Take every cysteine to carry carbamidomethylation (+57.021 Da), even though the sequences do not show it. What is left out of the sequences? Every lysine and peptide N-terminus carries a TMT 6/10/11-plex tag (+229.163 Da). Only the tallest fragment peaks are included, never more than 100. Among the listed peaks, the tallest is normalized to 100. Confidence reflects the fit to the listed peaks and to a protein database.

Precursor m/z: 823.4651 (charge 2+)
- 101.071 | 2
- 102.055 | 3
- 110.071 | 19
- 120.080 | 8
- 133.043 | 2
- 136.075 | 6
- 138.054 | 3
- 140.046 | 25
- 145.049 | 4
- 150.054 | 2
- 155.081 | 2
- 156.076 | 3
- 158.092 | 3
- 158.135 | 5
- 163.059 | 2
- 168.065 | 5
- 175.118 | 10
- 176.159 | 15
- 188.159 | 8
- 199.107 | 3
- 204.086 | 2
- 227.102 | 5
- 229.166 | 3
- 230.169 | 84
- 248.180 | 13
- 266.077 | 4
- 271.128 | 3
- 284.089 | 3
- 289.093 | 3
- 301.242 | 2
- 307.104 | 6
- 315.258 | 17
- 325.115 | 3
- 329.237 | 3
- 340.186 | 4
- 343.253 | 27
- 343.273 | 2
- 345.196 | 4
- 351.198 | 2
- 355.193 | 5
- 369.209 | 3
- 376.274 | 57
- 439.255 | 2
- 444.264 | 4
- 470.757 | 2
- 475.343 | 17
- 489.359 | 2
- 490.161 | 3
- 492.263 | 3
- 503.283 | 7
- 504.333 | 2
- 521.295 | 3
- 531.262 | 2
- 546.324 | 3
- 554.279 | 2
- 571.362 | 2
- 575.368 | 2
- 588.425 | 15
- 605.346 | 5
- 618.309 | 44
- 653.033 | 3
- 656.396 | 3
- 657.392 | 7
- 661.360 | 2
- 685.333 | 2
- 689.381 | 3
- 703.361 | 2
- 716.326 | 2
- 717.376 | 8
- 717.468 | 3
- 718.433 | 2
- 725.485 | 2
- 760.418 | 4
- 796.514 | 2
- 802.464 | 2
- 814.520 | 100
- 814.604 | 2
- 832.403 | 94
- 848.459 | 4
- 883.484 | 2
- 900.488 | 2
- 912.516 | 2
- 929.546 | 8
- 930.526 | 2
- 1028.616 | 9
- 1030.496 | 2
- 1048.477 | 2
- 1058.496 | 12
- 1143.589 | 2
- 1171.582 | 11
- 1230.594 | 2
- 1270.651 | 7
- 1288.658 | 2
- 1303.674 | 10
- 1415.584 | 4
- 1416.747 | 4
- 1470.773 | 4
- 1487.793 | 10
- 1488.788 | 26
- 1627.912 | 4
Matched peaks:
102.055 imm(E)
133.043 imm(C(cam))
199.107 int PE-28
227.102 int PE
230.169 cleaved tag
315.258 a1
340.186 int PEL
343.253 b1
376.274 y1
439.255 int PELV
475.343 y2
490.161 int CDVD
503.283 b2
588.425 y3
618.309 b3
689.381 a4
717.376 b4
717.468 y4
796.514 y5-18
814.520 y5
832.403 b5
912.516 y6-17
929.546 y6
1028.616 y7
1030.496 a7
1058.496 b7
1143.589 a8
1171.582 b8
1270.651 b9
1303.674 y9
Proposed peptide: ICDVDPELVK
Posterior probability: 0.99
Mods: only the fixed ones
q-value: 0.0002
Precursor neutral mass: 1644.916 Da
Residues the ladder does not order: none

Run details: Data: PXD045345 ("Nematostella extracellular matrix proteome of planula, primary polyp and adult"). Species of origin: Nematostella vectensis. The sample: material: decellularized mesoglea (extracellular matrix). Digestion of the proteins employed trypsin. The data come from Q Exactive.